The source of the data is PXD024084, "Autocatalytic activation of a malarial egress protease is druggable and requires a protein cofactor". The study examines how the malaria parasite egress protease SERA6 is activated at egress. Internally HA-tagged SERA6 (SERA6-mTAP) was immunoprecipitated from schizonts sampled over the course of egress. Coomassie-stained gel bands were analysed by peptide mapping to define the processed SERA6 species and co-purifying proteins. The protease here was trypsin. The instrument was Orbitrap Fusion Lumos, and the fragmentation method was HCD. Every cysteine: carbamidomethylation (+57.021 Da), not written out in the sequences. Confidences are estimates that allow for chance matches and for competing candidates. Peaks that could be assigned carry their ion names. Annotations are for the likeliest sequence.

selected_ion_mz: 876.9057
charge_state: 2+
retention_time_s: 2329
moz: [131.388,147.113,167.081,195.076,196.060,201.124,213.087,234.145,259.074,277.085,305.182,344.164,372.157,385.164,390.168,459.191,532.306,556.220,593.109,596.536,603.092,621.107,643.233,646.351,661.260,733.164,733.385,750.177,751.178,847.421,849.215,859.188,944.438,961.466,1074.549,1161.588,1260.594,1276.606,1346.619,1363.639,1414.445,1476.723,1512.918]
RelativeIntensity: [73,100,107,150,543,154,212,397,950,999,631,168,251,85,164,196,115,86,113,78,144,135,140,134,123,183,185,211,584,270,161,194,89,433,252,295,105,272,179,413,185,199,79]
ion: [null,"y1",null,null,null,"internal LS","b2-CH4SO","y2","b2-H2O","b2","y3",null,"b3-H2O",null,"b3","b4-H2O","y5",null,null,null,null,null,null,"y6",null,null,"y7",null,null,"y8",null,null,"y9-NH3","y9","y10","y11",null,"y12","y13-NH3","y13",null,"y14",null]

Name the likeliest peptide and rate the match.
  EM[+15.9949]LSDSLNNSNNIASK | very high

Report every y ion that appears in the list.
y1, y2, y3, y5, y6, y7, y8, y9, y10, y11, y12, y13 and y14.